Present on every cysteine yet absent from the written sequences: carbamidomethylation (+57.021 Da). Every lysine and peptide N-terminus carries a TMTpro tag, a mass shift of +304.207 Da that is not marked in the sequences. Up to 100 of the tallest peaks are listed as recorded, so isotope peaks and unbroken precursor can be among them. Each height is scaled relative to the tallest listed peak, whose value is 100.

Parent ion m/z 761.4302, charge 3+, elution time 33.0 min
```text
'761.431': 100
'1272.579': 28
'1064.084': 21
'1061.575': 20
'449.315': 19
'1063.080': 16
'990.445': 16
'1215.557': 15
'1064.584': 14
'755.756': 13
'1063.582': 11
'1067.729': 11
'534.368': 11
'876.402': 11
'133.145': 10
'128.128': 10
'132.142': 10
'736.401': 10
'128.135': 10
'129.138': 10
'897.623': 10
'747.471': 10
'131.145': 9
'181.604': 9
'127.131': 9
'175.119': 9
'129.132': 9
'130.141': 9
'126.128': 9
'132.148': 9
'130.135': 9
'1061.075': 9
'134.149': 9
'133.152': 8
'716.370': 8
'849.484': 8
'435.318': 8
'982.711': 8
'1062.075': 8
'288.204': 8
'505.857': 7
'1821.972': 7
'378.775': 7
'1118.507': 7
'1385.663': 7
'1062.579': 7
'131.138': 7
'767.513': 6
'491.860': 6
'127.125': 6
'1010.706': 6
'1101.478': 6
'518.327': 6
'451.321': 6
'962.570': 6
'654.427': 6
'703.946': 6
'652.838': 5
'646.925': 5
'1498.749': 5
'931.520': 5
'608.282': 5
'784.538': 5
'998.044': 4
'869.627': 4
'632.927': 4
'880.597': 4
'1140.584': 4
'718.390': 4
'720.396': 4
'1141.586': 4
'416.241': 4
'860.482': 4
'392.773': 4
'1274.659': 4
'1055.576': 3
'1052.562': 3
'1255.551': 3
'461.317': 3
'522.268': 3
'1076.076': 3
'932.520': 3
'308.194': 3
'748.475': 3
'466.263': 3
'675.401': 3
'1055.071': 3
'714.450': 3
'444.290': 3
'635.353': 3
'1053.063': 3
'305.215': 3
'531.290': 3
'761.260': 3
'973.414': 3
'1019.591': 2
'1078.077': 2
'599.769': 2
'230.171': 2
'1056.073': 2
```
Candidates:
1) RPIILIGPQNCGQNELR (99%)
Mods: only the fixed ones; Monoisotopic mass: 2281.2650 Da; Bonds covered: 12 of 16; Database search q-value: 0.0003
Matched peaks:
126.128 → tag reporter
127.125 → tag reporter
127.131 → tag reporter
128.128 → tag reporter
128.135 → tag reporter
129.132 → tag reporter
129.138 → tag reporter
130.135 → tag reporter
130.141 → tag reporter
131.138 → tag reporter
131.145 → tag reporter
132.142 → tag reporter
132.148 → tag reporter
133.145 → tag reporter
133.152 → tag reporter
134.149 → tag reporter
175.119 → y1
288.204 → y2
305.215 → tag ion
392.773 → b4(2+)
449.315 → b5(2+)
461.317 → b1
505.857 → b6(2+)
531.290 → y4
534.368 → b7(2+)
599.769 → y10-NH3(2+)
608.282 → y10(2+)
646.925 → b9(2+)
654.427 → b3-NH3
703.946 → b10(2+)
716.370 → y6
755.756 → prec-NH3(3+)
761.431 → prec(3+)
767.513 → b4-NH3
784.538 → b4
869.627 → a5
876.402 → y7
880.597 → b5-NH3
897.623 → b5
973.414 → y8-NH3
982.711 → a6
990.445 → y8
998.044 → b15(2+)
1010.706 → b6
1067.729 → b7
1101.478 → y9-NH3
1118.507 → y9
1215.557 → y10
1255.551 → y11-NH3
1272.579 → y11
1385.663 → y12
1498.749 → y13
1821.972 → y16

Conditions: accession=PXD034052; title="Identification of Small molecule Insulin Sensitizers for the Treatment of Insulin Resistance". Sample species: Mus musculus. Recorded for this sample: multiplex: pooled TMTpro-16plex channels of mixed experimental conditions. The proteins had been digested by trypsin. Run on Orbitrap Eclipse, fragmented with HCD.